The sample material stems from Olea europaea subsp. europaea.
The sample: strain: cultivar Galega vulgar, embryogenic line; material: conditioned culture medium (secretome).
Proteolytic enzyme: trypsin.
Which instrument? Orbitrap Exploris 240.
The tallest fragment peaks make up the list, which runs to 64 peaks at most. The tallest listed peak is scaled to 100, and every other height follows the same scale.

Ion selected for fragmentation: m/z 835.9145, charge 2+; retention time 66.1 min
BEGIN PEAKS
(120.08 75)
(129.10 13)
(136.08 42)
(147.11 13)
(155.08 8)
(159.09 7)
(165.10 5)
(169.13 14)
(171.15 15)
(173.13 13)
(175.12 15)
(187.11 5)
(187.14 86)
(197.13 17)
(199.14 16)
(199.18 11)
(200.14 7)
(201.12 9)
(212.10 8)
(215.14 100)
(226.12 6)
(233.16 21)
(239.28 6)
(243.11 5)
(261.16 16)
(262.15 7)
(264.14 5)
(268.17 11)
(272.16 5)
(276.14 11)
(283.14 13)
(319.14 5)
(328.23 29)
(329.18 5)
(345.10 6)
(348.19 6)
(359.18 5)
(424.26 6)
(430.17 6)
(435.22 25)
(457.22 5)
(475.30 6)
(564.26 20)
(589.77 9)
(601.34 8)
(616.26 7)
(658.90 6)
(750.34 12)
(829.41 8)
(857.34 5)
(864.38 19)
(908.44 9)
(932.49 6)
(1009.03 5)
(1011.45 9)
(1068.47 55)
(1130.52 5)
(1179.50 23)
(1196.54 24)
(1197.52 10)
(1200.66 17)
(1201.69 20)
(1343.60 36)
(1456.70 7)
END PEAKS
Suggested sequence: TLLFQGFNWESSNK (99%)
Modified residues: none | Precursor error: +2.6 ppm | Bonds covered: 12 of 13 | Observed mass: 1669.814 Da | Stretches of unproven order: T1-L2
Labelled peaks: y1 (147.11), y2 (261.16), y3 (348.19), y4 (435.22), y5 (564.26), y6 (750.34), y7 (864.38), y8 (1011.45), y9 (1068.47), y10 (1196.54), y11 (1343.60), y12 (1456.70), b2 (215.14), b3 (328.23), y1-H2O (129.10), y10-NH3 (1179.50), y10-H2O^2 (589.77), b2-H2O (197.13), a2 (187.14), internal FQ (276.14), internal GFN (319.14), internal NWE (430.17), Imm-F (120.08), Imm-W (159.09)